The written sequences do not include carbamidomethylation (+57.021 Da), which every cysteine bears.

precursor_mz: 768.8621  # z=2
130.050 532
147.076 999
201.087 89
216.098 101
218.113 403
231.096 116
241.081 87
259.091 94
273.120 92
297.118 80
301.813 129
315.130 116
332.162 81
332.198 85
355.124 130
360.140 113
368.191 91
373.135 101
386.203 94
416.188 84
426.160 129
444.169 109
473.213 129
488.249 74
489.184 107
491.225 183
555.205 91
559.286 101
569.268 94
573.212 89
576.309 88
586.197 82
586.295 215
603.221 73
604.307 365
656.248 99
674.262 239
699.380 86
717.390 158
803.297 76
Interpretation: IGSQFAITEEENAQ
Conf.: 0.90
PTMs: none
Chemical formula: C65H101N17O26
Theoretical neutral mass: 1535.7104 Da
Precursor error: -0.5 ppm
Bonds covered: 5 of 13
Protein match: Pyrroloquinoline quinone-dependent pyranose dehydrogenase beta-propeller domain-containing protein (SMACR_09305, A0A8S8ZWW0)
Taxon: Sordaria macrospora
Labelled peaks: 147.08 -> y(1), 218.11 -> y(2), 386.20 -> b(4), 604.31 -> b(6), 717.39 -> b(7), 130.05 -> y(1)-NH3, 201.09 -> y(2)-NH3, 315.13 -> y(3)-NH3, 444.17 -> y(4)-NH3, 573.21 -> y(5)-NH3, 803.30 -> y(7)-NH3, 368.19 -> b(4)-H2O, 586.30 -> b(6)-H2O, 699.38 -> b(7)-H2O, 576.31 -> a(6), 216.10 -> internal SQ, 231.10 -> internal TE, 241.08 -> internal EE-H2O, 259.09 -> internal EE, 273.12 -> internal GSQ, 332.20 -> internal FAI, 355.12 -> internal EEN-H2O, 360.14 -> internal TEE, 373.14 -> internal EEN, 489.18 -> internal TEEE

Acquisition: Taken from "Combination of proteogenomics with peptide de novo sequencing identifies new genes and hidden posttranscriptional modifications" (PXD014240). Source species: Sordaria macrospora. Experimental condition: strain: R19027 (wild type); genotype: wild type; genome: PRJNA391581; material: mycelium; time: 7 days; medium: BMM liquid medium; method: trypsin digestion, pH 8. Enzyme: trypsin.